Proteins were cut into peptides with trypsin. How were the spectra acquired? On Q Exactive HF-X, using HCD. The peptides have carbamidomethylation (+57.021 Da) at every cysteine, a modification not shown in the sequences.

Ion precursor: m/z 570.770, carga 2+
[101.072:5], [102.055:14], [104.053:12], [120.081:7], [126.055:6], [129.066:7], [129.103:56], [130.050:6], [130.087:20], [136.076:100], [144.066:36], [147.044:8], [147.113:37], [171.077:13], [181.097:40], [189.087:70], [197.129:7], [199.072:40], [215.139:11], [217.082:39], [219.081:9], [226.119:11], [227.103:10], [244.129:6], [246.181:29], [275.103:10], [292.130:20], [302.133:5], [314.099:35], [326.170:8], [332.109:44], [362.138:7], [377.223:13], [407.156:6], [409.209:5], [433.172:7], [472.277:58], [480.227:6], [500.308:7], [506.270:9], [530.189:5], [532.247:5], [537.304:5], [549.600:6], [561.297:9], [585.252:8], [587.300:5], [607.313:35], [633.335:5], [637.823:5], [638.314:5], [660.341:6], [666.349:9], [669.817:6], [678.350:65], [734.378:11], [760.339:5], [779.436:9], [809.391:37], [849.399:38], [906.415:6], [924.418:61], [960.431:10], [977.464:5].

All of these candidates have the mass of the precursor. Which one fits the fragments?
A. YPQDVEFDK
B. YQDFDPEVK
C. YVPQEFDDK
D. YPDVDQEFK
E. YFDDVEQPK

YQDFDPEVK, option B.

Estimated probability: 90%
Ion assignments:
101.07 → imm. Q
102.06 → imm. E
120.08 → imm. F
129.10 → y1-18
130.09 → y1-17
136.08 → imm. Y
147.11 → y1
246.18 → y2
275.10 → b2-17
292.13 → b2
326.17 → int PEV
407.16 → b3
472.28 → y4
480.23 → y8-18^2
587.30 → y5
734.38 → y6
849.40 → y7
960.43 → y8-17
977.46 → y8